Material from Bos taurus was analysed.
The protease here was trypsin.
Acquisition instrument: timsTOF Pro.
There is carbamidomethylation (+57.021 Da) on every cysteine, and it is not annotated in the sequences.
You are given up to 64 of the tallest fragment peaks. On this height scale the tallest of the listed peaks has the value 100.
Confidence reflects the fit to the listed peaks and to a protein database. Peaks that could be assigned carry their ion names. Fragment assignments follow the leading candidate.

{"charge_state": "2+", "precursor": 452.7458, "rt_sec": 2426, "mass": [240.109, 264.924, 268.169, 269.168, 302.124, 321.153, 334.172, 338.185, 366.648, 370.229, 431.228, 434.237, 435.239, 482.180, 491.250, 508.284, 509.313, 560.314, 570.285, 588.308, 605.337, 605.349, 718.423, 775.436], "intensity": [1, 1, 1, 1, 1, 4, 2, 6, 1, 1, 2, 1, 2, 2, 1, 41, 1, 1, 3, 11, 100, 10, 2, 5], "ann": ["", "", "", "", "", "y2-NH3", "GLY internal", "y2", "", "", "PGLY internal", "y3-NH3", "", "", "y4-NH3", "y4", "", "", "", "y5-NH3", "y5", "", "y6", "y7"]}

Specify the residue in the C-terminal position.
Arginine (R)

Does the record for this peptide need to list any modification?
No, there is none to report.

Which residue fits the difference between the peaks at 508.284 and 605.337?
A difference of 97.053 is observed; it matches proline (P), residue mass 97.053.

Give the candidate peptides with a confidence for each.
{"EGLPGLYR": "99%"}

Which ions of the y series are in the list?
y2, y4, y5, y6 and y7.

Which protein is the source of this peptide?
Mitochondrial adenyl nucleotide antiporter SLC25A24 (SLC25A24, A5PJZ1), residues 438 to 445.

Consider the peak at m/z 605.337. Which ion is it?
You are looking at y5 at m/z 605.337, which corresponds to the last 5 residues (PGLYR), charge 1+.

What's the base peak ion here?
The peak at m/z 605.337 belongs to y5, i.e. the last 5 residues (PGLYR), charge 1+.